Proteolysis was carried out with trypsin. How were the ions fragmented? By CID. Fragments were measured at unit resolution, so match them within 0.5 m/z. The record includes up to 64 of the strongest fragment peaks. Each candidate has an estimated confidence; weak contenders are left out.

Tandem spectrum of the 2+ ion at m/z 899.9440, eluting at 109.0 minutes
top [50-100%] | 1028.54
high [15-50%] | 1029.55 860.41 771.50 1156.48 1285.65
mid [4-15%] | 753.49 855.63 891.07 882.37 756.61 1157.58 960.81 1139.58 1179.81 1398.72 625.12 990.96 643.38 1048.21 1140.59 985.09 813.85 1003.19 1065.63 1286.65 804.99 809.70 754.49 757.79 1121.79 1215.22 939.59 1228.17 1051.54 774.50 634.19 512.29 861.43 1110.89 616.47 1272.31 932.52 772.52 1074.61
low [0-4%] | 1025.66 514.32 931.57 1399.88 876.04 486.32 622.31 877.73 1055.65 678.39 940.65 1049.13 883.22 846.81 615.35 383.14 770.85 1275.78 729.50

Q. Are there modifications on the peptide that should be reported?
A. Yes. Mods: carbamidomethylation on C12.

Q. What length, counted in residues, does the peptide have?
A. Number of residues: 15.

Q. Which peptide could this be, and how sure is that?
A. {"WTLLEQPAPELC(cam)ADR": "secure"}

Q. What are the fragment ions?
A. [(860.41, "y7"), (931.57, "y8"), (1028.54, "y9"), (1156.48, "y10"), (1285.65, "y11"), (1398.72, "y12"), (756.61, "y13^2"), (514.32, "b4"), (643.38, "b5"), (771.50, "b6"), (939.59, "b8"), (1139.58, "y10-NH3"), (753.49, "b6-H2O"), (486.32, "a4"), (615.35, "a5"), (891.07, "p-H2O^2"), (772.52, "b6 13C"), (861.43, "y7 13C"), (940.65, "b8 13C"), (1029.55, "y9 13C"), (1140.59, "y10-NH3 13C"), (1157.58, "y10 13C"), (1286.65, "y11 13C"), (1399.88, "y12 13C")]

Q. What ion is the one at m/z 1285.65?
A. Assignment for m/z 1285.65: y11, i.e. the last 11 residues (EQPAPELCADR), charge 1+.

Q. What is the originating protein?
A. Uncharacterized protein YdhJ (ydhJ, O05502), residues 133 to 147.